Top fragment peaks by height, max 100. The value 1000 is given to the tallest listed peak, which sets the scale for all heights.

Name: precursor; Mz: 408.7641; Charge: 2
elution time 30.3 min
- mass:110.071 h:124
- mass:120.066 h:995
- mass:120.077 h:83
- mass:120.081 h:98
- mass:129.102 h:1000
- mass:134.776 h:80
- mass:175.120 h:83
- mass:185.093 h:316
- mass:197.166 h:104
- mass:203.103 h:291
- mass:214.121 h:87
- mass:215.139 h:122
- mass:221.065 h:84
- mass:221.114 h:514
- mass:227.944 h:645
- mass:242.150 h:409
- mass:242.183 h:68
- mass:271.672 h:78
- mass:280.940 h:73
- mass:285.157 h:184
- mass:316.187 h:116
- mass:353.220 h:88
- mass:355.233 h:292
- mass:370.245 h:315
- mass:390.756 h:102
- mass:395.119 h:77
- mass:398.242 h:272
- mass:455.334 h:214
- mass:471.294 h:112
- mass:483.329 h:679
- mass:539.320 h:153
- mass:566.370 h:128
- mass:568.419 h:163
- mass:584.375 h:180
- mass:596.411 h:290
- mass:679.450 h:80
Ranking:
  KIILQTT (prob. 75%)
  KIIQLTT (prob. 10%)
The order of two neighbouring residues is in doubt.
Marked peaks (best match): y1 (120.07), y2-H2O (203.10), y2 (221.11), b2 (242.18), int. ILQ (355.23), a5 (568.42), b5 (596.41), b6-H2O (679.45)

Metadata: Species listed for the study: Mus musculus and Heterocephalus glaber. Sample details: extract: in-gel tryptic digest. The proteins underwent trypsin digestion. Data were collected with HCD fragmentation on Orbitrap Exploris 480.